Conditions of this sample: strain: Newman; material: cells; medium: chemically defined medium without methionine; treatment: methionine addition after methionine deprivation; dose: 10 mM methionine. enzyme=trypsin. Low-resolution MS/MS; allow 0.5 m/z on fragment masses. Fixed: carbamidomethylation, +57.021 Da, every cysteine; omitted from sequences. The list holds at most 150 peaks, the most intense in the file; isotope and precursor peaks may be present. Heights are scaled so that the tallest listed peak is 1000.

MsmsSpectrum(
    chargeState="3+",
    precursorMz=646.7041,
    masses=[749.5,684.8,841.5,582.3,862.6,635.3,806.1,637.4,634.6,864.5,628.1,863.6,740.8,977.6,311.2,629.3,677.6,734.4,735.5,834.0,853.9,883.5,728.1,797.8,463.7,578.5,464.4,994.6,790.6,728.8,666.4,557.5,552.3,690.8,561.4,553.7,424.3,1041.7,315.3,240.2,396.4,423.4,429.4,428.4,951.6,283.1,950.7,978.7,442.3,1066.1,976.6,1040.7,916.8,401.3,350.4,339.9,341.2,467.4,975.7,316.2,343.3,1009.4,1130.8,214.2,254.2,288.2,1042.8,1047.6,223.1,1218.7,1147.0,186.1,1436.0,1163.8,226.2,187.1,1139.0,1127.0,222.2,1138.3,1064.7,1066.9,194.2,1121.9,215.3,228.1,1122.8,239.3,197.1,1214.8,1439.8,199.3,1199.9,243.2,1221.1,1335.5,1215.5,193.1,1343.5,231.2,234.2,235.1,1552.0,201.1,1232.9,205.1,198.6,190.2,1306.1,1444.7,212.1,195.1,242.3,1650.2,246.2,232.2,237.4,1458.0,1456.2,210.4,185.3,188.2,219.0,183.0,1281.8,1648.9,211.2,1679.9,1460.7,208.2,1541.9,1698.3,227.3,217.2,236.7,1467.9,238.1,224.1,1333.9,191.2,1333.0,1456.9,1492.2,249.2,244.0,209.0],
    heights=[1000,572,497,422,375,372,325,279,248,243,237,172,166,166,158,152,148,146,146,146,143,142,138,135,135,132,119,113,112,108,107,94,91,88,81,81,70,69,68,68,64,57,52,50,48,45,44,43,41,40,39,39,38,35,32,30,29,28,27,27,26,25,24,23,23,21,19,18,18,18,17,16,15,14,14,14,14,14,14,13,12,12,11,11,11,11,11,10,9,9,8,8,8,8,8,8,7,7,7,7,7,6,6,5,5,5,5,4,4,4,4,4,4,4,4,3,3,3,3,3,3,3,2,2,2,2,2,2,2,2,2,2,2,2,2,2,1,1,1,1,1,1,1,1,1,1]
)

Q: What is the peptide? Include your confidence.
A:
#1 QQALENVNDK(+8)LNVPLVK(+8)	very strong

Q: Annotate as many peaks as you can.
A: y13 2+ (749.5) | y12 2+ (684.8) | y15 2+ (841.5) | y14 2+ (806.1) | y11 2+ (628.1) | b3-NH3 (311.2) | y6 (677.6) | b15-H2O 2+ (834.0) | b16-H2O 2+ (883.5) | y8 2+ (463.7) | y10 2+ (578.5) | y4 (464.4) | b9-H2O (994.6) | y7 (790.6) | b13-H2O 2+ (728.8) | b6-H2O (666.4) | b5-H2O (552.3) | y15 3+ (561.4) | b4-NH3 (424.3) | y9 (1041.7) | b2-NH3 (240.2) | y2 (254.2) | y9 isotope (1042.8)

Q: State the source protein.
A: asparaginase (ansA, A0A0H3KCT5), residues 194 to 210.

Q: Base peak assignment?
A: You are looking at y13 2+ at m/z 749.5, which corresponds to the last 13 residues (ENVNDKLNVPLVK), charge 2+.